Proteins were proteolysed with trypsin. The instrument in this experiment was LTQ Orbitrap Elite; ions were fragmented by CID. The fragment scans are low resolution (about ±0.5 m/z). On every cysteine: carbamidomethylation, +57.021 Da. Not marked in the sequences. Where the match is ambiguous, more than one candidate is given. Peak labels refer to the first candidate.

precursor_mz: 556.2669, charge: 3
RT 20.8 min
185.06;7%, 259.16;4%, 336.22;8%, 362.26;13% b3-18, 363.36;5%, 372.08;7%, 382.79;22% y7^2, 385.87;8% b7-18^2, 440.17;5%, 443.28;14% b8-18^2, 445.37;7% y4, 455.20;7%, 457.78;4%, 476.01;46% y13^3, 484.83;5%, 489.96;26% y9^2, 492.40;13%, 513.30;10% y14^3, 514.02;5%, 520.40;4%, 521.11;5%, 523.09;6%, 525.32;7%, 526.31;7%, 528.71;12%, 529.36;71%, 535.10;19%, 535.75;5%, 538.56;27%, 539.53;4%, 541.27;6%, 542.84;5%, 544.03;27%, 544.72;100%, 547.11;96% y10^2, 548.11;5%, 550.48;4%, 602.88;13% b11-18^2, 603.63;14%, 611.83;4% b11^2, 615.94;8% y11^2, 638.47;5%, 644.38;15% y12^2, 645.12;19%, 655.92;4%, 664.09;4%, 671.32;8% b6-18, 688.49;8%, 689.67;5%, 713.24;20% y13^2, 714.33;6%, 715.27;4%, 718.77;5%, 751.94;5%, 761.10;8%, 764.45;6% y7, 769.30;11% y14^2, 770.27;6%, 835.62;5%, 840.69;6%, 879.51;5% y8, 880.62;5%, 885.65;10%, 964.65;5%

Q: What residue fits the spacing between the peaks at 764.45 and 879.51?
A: That is a gap of 115.06, so it matches aspartate (D) (residue mass 115.03).

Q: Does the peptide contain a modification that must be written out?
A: Yes. Present: oxidation on M10.

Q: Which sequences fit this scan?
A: EIHGHDVDGM[Oxidation]DLGKK, probability 0.99

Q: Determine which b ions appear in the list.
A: b11.